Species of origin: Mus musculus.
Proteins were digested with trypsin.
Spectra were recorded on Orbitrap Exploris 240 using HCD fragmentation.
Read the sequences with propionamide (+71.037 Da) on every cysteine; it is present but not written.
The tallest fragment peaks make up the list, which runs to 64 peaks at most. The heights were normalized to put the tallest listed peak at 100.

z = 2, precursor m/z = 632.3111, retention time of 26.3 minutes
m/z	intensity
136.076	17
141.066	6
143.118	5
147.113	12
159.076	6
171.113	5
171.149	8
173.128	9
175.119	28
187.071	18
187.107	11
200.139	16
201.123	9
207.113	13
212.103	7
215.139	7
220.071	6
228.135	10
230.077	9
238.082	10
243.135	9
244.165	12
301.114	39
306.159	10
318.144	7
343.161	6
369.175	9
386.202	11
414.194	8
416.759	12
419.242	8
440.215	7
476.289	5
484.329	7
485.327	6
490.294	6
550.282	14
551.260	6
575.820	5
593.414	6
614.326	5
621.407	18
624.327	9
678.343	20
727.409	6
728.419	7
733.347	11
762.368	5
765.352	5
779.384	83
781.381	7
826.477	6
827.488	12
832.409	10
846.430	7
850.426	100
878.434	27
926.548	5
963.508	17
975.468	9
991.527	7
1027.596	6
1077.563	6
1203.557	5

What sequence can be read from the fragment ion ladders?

A neutral mass of 1262.608 Da follows from the precursor at m/z 632.3111 with charge 2+.

The y ions, taken from the C-terminus, build up from water plus a proton (19.018):
y1 175.119: +156.101 = R
y2 306.159: +131.040 = M
y3 419.242: +113.083 = L/I
y4 550.282: +131.040 = M
y5 678.343: +128.061 = Q
y6 779.384: +101.041 = T
y7 850.426: +71.042 = A
y8 963.508: +113.082 = L/I
y9 1077.563: +114.055 = N
Step from the last y ion to MH+: 186.05 = a mass that would fit A + D, or E + G

b series read N-terminus first; origin at a proton (1.007):
b ion 187.071: +186.064 = a mass that would fit W, or A + D, or E + G
b ion 301.114: +114.043 = N
b ion 414.194: +113.080 = L/I

The steps fix [gap 186.064]NLATQMLMR, where a mass stands for residues that they leave open. Leu and Ile weigh the same, so both are written L.

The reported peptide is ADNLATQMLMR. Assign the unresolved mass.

AD weighs 186.064, for the gap of 186.064.
Peptide mass: 1262.611 Da (calculated).

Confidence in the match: secure, 99%
Assignments: 159.08 (a2) | 175.12 (y1) | 187.07 (b2) | 200.14 (int(NL-CO)) | 228.14 (int(NL)) | 230.08 (int(DN)) | 301.11 (b3) | 306.16 (y2) | 343.16 (int(DNL)) | 386.20 (a4) | 414.19 (b4) | 419.24 (y3) | 550.28 (y4) | 678.34 (y5) | 762.37 (y6-NH3) | 779.38 (y6) | 832.41 (y7-H2O) | 850.43 (y7) | 963.51 (y8) | 1077.56 (y9)